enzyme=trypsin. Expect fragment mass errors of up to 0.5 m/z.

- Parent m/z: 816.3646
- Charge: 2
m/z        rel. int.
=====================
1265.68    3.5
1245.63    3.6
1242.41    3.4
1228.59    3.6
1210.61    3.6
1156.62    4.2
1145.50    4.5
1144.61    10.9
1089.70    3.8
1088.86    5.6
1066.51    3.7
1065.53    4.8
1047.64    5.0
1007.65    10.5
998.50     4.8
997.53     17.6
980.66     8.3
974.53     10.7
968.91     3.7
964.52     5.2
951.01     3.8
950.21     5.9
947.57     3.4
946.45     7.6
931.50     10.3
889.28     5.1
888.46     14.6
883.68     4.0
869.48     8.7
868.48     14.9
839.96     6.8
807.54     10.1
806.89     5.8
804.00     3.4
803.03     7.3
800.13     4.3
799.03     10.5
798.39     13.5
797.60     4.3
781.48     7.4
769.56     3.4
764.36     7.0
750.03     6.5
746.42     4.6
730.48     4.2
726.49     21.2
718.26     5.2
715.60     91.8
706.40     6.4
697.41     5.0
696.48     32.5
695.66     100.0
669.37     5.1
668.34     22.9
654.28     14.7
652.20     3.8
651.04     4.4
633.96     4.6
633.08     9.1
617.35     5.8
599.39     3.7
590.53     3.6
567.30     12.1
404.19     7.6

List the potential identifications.
DSPSTFESITYGDGR [99%]

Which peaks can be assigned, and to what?
404.19 (y4), 567.30 (y5), 617.35 (b6-H2O), 668.34 (y6), 669.37 (y6 isotope), 715.60 (y13 2+), 746.42 (b7-H2O), 764.36 (b7), 781.48 (y7), 807.54 (precursor-H2O 2+), 868.48 (y8), 869.48 (y8 isotope), 946.45 (b9-H2O), 947.57 (b9-H2O isotope), 964.52 (b9), 997.53 (y9), 998.50 (y9 isotope), 1065.53 (b10), 1066.51 (b10 isotope), 1144.61 (y10), 1145.50 (y10 isotope), 1210.61 (b11-H2O), 1245.63 (y11)

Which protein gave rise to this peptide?
Pyrrolo-quinoline quinone repeat domain-containing protein (CHLRE_01g017900v5, A0A2K3E5W3), residues 150 to 164 (other genes whose proteins hold it: 2).